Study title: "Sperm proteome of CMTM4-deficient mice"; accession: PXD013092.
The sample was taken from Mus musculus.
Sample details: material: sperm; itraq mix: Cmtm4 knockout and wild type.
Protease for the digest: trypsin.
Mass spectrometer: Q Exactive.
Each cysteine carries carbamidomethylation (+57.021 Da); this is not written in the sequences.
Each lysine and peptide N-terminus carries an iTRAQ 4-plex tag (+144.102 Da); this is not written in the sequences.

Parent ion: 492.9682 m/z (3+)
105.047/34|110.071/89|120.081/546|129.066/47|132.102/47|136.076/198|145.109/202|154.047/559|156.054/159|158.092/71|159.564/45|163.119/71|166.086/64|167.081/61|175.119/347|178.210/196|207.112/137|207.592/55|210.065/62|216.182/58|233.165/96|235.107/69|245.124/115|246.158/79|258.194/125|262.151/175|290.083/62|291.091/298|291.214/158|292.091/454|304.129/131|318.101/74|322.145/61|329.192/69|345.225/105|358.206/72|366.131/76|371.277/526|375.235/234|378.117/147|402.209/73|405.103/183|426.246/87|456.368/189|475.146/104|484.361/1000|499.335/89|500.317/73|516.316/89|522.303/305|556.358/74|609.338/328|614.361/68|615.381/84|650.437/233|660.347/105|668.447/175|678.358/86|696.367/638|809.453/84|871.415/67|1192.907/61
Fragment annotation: 120.081 -> F immonium, 145.109 -> tag ion, 158.092 -> y(1)-NH3, 175.119 -> y(1), 207.112 -> int(SF-CO), 235.107 -> int(SF), 245.124 -> y(2)-NH3, 258.194 -> b(1), 262.151 -> y(2), 358.206 -> y(3)-NH3, 371.277 -> b(2), 375.235 -> y(3), 456.368 -> a(3), 484.361 -> b(3), 522.303 -> y(4), 609.338 -> y(5), 650.437 -> b(5)-H2O, 668.447 -> b(5), 678.358 -> y(6)-H2O, 696.367 -> y(6), 809.453 -> y(7)
Top hit: ILLPSLSSFISR
Estimated probability: 0.99
Modified residues: only the fixed ones
Elemental formula: C66[13C]3H117N16[15N]O18
Precursor mass error: -0.4 ppm
Matched intensity: 55%
Backbone bonds with an ion: 10 of 11
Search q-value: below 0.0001
From protein: Guided entry of tail-anchored proteins factor 1 (Get1, Q8K0D7)
Organism: Mus musculus
Precursor neutral mass: 1475.883 Da